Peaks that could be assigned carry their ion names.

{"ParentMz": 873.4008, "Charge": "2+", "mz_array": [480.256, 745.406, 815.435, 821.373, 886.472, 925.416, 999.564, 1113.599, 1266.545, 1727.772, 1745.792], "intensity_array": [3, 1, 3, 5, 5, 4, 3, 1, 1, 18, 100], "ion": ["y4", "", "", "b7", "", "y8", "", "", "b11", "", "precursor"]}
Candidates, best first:
* QQSQVLDAMQDSFAR, carrying a sodium ion in place of a proton (+21.982 Da) at an undetermined site	40%

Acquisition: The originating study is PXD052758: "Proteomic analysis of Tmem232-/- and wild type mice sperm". Sample source (organism): Mus musculus. Conditions of this sample: material: sperm from caudal epididymis; time: 8 weeks old; multiplexed genotypes: Tmem232 knockout and wild type. Proteins were subjected to digestion with trypsin. Instrument of acquisition: timsTOF Pro. Fragments with a clear isotope pattern were recalculated as singly charged ions.